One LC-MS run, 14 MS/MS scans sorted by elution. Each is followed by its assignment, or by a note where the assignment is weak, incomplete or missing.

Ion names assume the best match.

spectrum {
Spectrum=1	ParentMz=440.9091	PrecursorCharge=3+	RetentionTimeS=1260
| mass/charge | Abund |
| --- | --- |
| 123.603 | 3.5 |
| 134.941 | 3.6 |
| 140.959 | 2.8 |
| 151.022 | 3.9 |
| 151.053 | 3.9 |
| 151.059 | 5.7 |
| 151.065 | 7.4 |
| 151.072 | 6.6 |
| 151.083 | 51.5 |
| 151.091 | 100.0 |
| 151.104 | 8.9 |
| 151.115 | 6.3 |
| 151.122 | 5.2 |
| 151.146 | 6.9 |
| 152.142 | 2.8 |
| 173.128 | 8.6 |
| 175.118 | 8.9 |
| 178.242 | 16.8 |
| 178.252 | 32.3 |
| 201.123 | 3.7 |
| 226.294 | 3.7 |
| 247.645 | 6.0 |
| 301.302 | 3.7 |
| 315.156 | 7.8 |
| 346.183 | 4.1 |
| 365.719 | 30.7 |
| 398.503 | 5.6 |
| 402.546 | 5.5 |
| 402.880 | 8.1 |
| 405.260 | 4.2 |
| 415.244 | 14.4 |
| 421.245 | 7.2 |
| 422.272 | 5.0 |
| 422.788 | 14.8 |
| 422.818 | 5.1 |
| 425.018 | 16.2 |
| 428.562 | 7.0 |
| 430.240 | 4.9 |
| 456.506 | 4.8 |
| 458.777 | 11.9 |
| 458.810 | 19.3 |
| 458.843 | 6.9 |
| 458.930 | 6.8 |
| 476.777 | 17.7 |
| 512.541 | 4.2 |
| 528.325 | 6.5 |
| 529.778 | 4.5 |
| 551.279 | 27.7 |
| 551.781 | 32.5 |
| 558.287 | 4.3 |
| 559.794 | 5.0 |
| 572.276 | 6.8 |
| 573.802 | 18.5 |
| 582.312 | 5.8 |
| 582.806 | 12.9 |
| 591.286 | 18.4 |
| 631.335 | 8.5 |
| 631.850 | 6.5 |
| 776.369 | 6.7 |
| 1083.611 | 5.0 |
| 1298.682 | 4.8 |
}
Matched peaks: y1 +R at 175.12 | y6(2+) at 365.72 | y7(2+) +E at 430.24 | y10(2+) +AFS at 582.81 | b5 at 591.29 | b7 +GQ at 776.37 | b10(2+) +ITR at 573.80 | y3-NH3 at 415.24 | y4-NH3 at 528.33
First choice: RAFSEGQITRR 0.99
Precursor mass error: -0.3 ppm
Residues whose order the peaks leave open: A2-S4, G6-Q7, I8-R10

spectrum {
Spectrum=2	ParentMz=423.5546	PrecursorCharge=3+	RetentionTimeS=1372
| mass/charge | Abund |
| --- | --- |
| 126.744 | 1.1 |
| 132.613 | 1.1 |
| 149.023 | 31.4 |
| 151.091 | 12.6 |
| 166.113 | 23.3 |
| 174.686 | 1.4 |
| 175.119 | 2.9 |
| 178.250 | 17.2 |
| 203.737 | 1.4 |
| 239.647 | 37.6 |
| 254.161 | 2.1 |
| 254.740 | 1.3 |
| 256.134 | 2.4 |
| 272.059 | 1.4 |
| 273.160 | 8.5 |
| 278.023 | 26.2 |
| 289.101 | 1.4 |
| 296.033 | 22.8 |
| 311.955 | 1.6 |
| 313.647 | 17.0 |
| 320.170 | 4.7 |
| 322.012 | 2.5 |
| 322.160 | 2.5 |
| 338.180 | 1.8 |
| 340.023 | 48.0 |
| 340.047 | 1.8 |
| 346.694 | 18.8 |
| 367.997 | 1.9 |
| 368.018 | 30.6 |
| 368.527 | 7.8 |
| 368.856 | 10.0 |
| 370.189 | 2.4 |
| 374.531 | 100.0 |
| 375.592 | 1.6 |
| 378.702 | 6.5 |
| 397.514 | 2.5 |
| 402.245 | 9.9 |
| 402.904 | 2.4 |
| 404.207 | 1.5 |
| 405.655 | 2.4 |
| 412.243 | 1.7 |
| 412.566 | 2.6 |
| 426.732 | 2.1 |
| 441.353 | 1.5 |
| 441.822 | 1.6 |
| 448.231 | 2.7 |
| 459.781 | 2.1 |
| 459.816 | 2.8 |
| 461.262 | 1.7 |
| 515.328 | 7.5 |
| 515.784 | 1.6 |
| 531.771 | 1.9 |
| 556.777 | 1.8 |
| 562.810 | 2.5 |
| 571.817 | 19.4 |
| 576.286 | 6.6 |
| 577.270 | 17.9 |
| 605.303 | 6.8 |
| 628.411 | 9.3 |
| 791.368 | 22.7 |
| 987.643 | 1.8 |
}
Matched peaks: y3(2+) +RRF at 239.65 | y5(2+) +VD at 346.69 | y8(2+) +YQE at 556.78 | b2 +RY at 320.17 | b3 +Q at 448.23 | b4 +E at 577.27 | b6 +VD at 791.37 | y3-NH3 at 461.26 | y4-NH3 at 576.29 | y5-NH3(2+) at 338.18
First choice: RYQEVDRRF 0.99
Precursor mass error: -0.2 ppm
Residues whose order the peaks leave open: V5-D6, R7-F9

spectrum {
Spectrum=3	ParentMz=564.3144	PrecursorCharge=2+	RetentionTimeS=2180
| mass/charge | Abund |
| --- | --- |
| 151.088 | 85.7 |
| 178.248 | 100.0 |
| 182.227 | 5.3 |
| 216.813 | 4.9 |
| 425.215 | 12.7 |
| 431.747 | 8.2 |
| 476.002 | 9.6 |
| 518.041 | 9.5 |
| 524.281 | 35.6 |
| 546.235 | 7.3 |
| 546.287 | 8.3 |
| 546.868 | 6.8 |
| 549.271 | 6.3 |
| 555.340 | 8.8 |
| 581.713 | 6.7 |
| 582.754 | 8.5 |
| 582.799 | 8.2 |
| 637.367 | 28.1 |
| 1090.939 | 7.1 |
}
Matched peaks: y3 +SYR at 425.22 | y4 +V at 524.28 | y5 +L at 637.37 | y7-NH3(2+) at 431.75
First choice: TFNKLVSYR 0.90
Precursor mass error: +0.7 ppm
Residues whose order the peaks leave open: T1-K4, S7-R9

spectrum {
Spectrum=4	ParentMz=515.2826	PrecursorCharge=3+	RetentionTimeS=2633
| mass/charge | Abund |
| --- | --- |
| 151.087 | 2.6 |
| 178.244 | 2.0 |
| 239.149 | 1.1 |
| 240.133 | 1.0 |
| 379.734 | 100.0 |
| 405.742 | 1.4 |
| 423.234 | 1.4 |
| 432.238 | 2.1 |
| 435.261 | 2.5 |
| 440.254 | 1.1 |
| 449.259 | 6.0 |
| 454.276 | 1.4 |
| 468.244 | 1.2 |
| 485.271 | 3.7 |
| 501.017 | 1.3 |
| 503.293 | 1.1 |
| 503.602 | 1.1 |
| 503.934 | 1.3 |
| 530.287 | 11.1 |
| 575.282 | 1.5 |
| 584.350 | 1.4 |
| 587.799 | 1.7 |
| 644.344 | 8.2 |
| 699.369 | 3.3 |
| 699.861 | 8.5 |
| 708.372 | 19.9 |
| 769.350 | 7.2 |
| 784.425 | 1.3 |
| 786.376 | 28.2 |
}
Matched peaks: y4 at 503.29 | y6(2+) +VR at 379.73 | y8(2+) +WD at 530.29 | y9(2+) +D at 587.80 | y10(2+) +L at 644.34 | y11(2+) +Q at 708.37 | b4 at 485.27 | b6 +WD at 786.38 | y11-H2O(2+) at 699.37 | y11-NH3(2+) at 699.86 | b2-H2O at 239.15 | b2-NH3 at 240.13 | b4-NH3 at 468.24 | b6-NH3 at 769.35
First choice: KQLDWDVRSIQR 0.99
Precursor mass error: -0.5 ppm
Residues whose order the peaks leave open: W5-D6, V7-R8, S9-R12

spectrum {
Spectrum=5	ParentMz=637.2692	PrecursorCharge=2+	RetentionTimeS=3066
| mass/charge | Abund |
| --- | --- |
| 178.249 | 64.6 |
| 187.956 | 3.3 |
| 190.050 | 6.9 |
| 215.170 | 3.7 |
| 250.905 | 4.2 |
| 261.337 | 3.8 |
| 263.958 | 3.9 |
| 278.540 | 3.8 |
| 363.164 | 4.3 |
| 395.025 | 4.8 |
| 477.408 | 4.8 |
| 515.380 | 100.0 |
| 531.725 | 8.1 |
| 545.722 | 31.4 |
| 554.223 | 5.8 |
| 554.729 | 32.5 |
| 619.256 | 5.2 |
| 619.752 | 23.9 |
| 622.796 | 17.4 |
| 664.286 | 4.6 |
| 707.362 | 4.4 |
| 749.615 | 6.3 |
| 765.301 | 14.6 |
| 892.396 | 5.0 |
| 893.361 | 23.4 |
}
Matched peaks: no assignments
First choice: no peptide assigned

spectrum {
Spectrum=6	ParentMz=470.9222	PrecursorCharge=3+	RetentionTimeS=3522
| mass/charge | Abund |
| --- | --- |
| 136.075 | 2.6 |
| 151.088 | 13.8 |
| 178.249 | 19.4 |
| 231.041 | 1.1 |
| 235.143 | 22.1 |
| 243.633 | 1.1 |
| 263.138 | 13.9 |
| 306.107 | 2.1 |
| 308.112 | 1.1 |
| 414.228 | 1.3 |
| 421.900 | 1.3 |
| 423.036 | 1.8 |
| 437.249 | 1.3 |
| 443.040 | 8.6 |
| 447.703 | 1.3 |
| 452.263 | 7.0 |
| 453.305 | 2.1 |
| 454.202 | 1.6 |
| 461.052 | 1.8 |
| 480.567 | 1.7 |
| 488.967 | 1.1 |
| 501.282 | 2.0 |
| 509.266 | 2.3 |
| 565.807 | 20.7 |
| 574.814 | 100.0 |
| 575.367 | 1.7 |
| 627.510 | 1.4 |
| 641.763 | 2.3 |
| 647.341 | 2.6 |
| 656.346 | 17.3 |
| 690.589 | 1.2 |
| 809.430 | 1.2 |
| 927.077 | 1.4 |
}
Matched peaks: y5 at 656.35 | b2 +VY at 263.14 | b4 +FV at 509.27 | a2 at 235.14 | imm. Y at 136.08
First choice: VYFVVFPFFFV 0.90
Precursor mass error: +1.7 ppm
Residues whose order the peaks leave open: V1-Y2, F3-V4, V5-F6, P7-V11

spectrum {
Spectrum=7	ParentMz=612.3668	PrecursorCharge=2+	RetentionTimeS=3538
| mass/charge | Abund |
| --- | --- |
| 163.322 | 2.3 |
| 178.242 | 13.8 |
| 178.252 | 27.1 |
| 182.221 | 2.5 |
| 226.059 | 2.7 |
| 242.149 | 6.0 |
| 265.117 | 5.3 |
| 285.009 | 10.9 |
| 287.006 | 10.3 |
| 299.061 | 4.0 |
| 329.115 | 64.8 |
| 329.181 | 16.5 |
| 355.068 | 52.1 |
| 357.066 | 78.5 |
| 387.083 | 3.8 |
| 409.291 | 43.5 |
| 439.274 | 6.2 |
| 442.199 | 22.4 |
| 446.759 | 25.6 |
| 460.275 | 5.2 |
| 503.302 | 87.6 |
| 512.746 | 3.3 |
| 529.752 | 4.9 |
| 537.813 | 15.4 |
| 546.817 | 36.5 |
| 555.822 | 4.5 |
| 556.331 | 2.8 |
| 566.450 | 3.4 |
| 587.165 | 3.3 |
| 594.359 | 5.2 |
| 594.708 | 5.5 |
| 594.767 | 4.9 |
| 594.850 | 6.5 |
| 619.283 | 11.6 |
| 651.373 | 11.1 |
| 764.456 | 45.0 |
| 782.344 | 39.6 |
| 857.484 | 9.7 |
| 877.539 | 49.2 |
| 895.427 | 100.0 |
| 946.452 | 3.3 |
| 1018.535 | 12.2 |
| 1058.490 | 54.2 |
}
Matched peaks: y4 at 460.28 | y7 +HFI at 857.48 | y9(2+) +PR at 555.82 | b5 at 651.37 | b6 +I at 764.46 | b7 +I at 877.54 | b7(2+) at 439.27 | b8(2+) +Q at 503.30 | b9(2+) +S at 546.82 | y3-H2O at 329.18 | y5-NH3 at 556.33 | b9-H2O(2+) at 537.81
First choice: LPRHFIIQSL 0.99
Precursor mass error: +0.3 ppm
Residues whose order the peaks leave open: P2-R3, H4-F5

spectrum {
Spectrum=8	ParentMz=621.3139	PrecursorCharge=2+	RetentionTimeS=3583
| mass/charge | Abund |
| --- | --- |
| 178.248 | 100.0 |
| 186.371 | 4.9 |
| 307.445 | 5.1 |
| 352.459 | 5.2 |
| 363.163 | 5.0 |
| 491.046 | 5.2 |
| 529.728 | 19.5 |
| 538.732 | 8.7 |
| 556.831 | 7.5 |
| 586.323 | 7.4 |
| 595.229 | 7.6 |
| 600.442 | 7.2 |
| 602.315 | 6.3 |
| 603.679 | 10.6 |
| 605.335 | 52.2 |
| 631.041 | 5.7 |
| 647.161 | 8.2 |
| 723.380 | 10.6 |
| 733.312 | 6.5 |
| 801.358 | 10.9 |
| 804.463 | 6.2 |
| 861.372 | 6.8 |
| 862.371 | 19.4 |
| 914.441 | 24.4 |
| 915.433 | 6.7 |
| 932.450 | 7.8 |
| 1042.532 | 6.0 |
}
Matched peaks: y4 at 586.32 | y5 +H at 723.38 | b7 at 932.45 | b6-H2O at 801.36 | b7-H2O at 914.44 | b8-H2O at 1042.53
First choice: EEFIHYLKY 0.90
Precursor mass error: +0.3 ppm
Residues whose order the peaks leave open: E1-I4, Y6-L7, K8-Y9

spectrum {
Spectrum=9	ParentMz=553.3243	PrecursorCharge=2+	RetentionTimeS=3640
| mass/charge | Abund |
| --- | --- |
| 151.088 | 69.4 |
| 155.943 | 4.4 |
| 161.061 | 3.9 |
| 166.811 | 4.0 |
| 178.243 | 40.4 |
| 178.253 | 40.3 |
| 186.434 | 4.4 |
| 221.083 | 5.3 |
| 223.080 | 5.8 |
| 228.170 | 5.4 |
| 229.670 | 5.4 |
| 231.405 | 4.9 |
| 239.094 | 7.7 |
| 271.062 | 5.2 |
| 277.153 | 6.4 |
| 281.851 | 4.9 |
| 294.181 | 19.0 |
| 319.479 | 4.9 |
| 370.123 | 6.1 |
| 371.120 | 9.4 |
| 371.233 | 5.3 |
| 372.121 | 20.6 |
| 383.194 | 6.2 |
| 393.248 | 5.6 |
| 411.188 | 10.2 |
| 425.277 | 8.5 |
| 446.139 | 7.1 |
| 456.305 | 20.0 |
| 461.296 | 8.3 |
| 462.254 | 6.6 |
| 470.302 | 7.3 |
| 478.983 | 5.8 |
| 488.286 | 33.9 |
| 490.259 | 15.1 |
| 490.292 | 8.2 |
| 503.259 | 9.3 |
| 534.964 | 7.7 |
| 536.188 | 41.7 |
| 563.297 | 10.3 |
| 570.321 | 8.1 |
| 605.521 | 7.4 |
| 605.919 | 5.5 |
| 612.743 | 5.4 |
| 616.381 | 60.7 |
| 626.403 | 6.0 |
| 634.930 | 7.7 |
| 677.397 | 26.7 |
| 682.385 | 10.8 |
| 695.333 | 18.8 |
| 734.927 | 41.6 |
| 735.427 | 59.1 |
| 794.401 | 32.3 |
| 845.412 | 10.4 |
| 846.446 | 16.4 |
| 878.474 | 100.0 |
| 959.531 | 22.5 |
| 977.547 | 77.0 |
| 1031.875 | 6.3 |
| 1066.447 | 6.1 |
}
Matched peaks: y5 at 616.38 | y7 +FD at 878.47 | y8 +V at 977.55 | b2 +KV at 228.17 | b4 +FD at 490.26 | b7 +GWI at 846.45 | b8 +L at 959.53
First choice: KVFDGWILK 0.98
Precursor mass error: +0.8 ppm
Residues whose order the peaks leave open: F3-D4, G5-I7

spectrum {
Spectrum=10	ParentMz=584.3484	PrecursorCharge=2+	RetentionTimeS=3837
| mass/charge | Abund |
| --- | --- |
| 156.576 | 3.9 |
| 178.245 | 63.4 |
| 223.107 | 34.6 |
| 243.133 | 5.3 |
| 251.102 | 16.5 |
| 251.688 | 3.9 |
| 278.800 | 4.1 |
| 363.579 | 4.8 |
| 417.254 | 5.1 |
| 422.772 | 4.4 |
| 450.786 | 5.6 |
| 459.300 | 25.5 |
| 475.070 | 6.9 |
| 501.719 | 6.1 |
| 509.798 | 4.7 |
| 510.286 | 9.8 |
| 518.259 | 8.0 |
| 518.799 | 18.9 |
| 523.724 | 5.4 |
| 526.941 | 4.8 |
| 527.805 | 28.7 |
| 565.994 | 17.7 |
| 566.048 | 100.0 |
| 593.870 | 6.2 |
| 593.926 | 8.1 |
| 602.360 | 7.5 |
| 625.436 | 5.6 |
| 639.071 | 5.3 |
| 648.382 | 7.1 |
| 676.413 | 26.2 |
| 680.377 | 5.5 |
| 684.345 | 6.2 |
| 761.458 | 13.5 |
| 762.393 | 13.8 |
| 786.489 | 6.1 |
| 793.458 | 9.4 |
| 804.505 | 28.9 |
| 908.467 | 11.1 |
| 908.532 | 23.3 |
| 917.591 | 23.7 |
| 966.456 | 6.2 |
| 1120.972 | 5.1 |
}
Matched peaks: y5 at 676.41 | y6 +K at 804.51 | y7 +L at 917.59 | y7(2+) at 459.30 | b2 +SY at 251.10 | b5 +LKR at 648.38 | b6 +I at 761.46 | b7 +F at 908.53 | b8(2+) +Q at 518.80 | y2-NH3 at 243.13 | y7-NH3(2+) at 450.79 | b8-H2O(2+) at 509.80 | b8-NH3(2+) at 510.29 | a2 at 223.11
First choice: SYLKRIFQL 0.99
Precursor mass error: +0.9 ppm
Residues whose order the peaks leave open: S1-Y2

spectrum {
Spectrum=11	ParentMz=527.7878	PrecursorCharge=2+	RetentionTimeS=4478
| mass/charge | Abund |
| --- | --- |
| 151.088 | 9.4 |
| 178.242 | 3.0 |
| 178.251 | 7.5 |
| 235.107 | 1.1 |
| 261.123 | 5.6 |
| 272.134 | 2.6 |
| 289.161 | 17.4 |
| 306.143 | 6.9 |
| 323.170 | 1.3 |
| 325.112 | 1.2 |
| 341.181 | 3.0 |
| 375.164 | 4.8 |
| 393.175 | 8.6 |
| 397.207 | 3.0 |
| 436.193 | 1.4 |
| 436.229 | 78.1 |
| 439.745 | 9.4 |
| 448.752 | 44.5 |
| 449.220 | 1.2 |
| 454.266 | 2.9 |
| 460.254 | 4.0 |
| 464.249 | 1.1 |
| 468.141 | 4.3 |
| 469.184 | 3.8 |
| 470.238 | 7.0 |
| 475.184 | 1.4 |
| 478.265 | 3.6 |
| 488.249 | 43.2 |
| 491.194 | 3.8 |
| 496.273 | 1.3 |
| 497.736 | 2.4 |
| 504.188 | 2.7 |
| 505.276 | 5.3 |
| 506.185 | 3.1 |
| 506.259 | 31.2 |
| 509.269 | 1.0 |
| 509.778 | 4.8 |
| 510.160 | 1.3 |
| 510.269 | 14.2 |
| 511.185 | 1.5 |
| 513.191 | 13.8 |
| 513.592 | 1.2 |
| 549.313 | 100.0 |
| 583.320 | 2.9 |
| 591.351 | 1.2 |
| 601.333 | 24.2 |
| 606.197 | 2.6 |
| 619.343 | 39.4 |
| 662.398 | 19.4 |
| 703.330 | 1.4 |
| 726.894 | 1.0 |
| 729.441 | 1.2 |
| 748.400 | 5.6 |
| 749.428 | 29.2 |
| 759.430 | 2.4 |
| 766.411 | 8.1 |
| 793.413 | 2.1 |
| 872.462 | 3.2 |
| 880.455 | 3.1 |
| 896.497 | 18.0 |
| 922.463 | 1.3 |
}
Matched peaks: y2 +NR at 289.16 | y3 +F at 436.23 | y4 +L at 549.31 | y5 +I at 662.40 | y6 +S at 749.43 | y7 +F at 896.50 | y7(2+) at 448.75 | b3 +SAF at 306.14 | b4 +S at 393.18 | b5 +I at 506.26 | b6 +L at 619.34 | b7 +F at 766.41 | b8 +N at 880.46 | y2-NH3 at 272.13 | y7-H2O(2+) at 439.75 | b4-H2O at 375.16 | b5-H2O at 488.25 | b6-H2O at 601.33 | b7-H2O at 748.40 | a5 at 478.27 | a6 at 591.35 | int. FS at 235.11
First choice: SAFSILFNR 0.99
Precursor mass error: +0.3 ppm
Residues whose order the peaks leave open: S1-A2

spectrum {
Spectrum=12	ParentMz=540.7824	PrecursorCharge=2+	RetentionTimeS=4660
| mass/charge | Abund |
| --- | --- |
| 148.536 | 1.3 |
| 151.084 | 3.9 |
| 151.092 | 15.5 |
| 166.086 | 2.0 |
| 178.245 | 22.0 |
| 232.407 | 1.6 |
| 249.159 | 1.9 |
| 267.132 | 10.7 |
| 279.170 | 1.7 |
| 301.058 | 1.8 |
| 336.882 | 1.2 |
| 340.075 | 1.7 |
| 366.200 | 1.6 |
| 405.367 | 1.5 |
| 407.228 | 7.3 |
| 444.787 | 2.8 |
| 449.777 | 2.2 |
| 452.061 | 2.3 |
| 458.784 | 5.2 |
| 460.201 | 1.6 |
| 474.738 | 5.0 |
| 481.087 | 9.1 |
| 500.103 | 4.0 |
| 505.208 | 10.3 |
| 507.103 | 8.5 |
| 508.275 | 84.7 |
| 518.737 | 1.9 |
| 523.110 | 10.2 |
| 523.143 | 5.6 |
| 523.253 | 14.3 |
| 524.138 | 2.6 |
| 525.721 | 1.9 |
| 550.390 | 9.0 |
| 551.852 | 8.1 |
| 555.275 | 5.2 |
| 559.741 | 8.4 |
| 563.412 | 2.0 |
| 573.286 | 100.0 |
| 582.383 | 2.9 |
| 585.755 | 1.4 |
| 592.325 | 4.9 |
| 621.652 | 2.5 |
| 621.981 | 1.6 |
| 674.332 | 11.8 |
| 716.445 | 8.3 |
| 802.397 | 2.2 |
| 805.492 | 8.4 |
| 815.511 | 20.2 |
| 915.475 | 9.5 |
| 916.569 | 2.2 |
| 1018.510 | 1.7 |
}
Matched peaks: y1 +F at 166.09 | y2 +L at 279.17 | y3 +Q at 407.23 | y4 +T at 508.28 | b4 at 460.20 | b5 +I at 573.29 | b6 +T at 674.33 | b7 +Q at 802.40 | b8 +L at 915.48 | b5-H2O at 555.28
First choice: TTQEITQLF 0.95
Precursor mass error: +0.3 ppm
Residues whose order the peaks leave open: T1-E4
Likely also present: LYGRLLVTF, charge 2, m/z 541.32; its peaks: y2 at 267.13 | y3 at 366.20 | b6 at 716.45 | y7 at 805.49 | b7 at 815.51

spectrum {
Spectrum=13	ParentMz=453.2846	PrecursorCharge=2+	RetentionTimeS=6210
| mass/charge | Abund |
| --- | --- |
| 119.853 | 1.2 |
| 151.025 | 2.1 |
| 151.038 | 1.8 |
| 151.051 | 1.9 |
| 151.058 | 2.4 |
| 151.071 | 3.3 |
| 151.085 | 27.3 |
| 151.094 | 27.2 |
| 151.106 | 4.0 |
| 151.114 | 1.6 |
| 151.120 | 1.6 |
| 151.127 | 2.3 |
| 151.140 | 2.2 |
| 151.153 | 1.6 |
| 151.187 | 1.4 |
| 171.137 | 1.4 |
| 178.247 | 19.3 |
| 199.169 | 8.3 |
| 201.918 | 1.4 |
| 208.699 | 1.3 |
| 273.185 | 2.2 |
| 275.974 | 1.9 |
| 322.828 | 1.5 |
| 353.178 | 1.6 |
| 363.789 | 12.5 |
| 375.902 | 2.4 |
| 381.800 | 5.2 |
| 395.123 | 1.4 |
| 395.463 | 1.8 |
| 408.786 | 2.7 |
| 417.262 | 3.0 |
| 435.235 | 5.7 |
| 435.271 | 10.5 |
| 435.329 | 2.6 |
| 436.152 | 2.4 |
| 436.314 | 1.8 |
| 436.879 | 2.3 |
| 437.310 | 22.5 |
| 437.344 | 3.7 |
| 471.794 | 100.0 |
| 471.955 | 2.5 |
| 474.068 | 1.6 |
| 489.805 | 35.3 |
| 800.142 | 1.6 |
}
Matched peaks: no assignments
First choice: no peptide assigned

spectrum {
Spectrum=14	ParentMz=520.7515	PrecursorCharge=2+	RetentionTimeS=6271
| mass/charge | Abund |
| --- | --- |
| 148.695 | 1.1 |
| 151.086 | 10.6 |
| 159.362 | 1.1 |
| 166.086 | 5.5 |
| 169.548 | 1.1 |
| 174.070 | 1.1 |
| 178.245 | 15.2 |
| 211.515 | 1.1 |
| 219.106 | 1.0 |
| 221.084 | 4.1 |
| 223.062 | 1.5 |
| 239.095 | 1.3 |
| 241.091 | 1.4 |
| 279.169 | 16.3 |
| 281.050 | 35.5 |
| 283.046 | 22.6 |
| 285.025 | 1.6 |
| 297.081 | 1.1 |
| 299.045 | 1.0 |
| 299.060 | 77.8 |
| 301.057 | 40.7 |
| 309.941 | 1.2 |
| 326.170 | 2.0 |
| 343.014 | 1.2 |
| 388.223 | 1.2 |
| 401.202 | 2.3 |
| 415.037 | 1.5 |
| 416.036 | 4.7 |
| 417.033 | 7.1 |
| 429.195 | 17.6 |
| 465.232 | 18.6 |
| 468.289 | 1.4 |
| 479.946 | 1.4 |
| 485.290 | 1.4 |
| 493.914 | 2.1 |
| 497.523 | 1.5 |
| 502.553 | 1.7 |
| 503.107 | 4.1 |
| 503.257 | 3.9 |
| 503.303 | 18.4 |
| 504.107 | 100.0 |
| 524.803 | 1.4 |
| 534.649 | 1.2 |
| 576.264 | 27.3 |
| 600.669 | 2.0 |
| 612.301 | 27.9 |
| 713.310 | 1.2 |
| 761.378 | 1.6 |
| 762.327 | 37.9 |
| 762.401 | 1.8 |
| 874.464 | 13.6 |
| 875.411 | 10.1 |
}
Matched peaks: y1 +F at 166.09 | y2 +L at 279.17 | y4 +GE at 465.23 | y5 +F at 612.30 | b4 at 429.20 | b5 +F at 576.26 | b7 +GE at 762.33 | b8 +L at 875.41 | a4 at 401.20
First choice: AEDIFGELF 0.99
Precursor mass error: +2.1 ppm
Residues whose order the peaks leave open: A1-I4, G6-E7

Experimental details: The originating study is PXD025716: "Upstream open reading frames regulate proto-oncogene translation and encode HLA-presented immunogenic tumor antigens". The sample was obtained from Homo sapiens. Sample details: material: CD34-enriched hematopoietic progenitor cells from mobilized blood; clinical group: benign (no hematological malignancy); extract: HLA class I peptides (W6/32 immunoaffinity); method: nano-LC-MS/MS, Orbitrap Fusion Lumos, CID, positive. The samples were not digested with a protease. Tandem mass spectra were obtained by CID.